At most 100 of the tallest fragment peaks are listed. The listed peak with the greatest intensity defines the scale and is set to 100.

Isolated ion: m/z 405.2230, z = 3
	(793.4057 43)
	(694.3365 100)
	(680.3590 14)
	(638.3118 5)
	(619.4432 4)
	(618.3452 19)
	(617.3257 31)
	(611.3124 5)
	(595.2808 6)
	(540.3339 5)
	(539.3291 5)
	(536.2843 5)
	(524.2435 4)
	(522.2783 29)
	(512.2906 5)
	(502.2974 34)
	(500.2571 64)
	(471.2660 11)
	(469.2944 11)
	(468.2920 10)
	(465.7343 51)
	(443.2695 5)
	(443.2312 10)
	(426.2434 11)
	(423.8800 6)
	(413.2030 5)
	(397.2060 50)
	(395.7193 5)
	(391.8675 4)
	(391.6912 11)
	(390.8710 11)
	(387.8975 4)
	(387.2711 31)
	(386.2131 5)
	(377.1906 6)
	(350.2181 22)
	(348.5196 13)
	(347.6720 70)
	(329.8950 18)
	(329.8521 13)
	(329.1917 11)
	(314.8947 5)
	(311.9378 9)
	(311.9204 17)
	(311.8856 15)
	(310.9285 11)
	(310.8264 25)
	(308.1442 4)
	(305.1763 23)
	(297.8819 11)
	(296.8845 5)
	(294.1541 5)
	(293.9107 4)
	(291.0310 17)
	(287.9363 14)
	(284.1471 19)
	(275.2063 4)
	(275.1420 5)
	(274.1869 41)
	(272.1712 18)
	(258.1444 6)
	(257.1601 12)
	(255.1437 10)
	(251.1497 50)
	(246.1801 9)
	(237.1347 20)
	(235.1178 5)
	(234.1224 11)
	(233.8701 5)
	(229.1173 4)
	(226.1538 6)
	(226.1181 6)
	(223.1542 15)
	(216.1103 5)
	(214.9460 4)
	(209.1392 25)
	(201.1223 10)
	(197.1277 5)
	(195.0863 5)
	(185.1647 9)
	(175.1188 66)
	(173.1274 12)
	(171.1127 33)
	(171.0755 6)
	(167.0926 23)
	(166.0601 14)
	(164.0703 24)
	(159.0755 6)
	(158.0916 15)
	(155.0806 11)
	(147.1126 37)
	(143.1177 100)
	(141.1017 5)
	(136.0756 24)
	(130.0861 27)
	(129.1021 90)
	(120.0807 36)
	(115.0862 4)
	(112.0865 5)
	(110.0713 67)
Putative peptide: AVLHVH(cam)GGGGPR (moderate)
Peak assignments: 694.3365 y7; 143.1177 a2; 347.6720 y7^2; 110.0713 imm. H; 175.1188 y1; 500.2571 y6; 465.7343 y9^2; 251.1497 internal LH; 397.2060 y8^2; 793.4057 y8; 171.1127 b2; 522.2783 y10^2; 310.8264 y9^3; 209.1392 internal HV-CO; 350.2181 internal VLH; 237.1347 internal HV; 272.1712 y2; 158.0916 y1-NH3; 223.1542 internal LH-CO; 348.5196 y10^3; 329.1917 y3; 155.0806 internal GP; 255.1437 y2-NH3; 443.2312 y5; 294.1541 internal VH(cam); 386.2131 y4; 112.0865 imm. R-NH3

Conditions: Sample source (organism): Homo sapiens. Recorded for this sample: material: laser-microdissected glomeruli from FFPE kidney allograft biopsy. enzyme=trypsin. Spectra from Orbitrap Fusion Lumos.